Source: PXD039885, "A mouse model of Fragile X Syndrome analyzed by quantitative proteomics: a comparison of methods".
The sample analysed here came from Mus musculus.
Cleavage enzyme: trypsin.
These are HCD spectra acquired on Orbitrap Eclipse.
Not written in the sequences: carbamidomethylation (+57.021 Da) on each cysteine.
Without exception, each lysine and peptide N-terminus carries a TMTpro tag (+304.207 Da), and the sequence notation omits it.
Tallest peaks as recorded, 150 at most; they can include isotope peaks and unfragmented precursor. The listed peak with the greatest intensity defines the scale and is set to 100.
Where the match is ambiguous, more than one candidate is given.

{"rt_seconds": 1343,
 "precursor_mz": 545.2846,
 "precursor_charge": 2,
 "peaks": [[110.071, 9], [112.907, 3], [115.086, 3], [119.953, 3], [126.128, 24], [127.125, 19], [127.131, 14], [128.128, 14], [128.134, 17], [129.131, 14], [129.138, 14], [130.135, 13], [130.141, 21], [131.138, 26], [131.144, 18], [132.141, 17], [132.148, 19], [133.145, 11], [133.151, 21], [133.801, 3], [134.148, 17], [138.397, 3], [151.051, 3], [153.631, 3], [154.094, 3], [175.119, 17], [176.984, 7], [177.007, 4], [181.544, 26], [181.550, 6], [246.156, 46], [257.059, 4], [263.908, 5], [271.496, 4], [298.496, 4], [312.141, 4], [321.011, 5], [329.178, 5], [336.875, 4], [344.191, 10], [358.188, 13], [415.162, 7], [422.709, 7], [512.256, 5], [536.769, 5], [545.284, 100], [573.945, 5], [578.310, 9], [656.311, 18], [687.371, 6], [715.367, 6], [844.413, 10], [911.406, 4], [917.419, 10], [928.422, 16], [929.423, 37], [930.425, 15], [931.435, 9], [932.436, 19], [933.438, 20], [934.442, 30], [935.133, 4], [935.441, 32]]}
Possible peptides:
* EGSHEAR, 0.90
Chemical formula: C38[13C]7H73N13[15N]2O16
Precursor mass error: +1.0 ppm
Bond coverage: 5 of 6
Measured neutral mass: 1088.555 Da
Stretches of unproven order: G2-S3
Explained peaks: 110.071 -> imm(H); 126.128 -> tag reporter; 127.125 -> tag reporter; 127.131 -> tag reporter; 128.128 -> tag reporter; 128.134 -> tag reporter; 129.131 -> tag reporter; 129.138 -> tag reporter; 130.135 -> tag reporter; 130.141 -> tag reporter; 131.138 -> tag reporter; 131.144 -> tag reporter; 132.141 -> tag reporter; 132.148 -> tag reporter; 133.145 -> tag reporter; 133.151 -> tag reporter; 134.148 -> tag reporter; 175.119 -> y1; 246.156 -> y2; 358.188 -> b4++; 422.709 -> b5++; 512.256 -> y4; 536.769 -> precursor-NH3++; 545.284 -> precursor++; 578.310 -> b3; 656.311 -> y6; 687.371 -> a4; 715.367 -> b4; 844.413 -> b5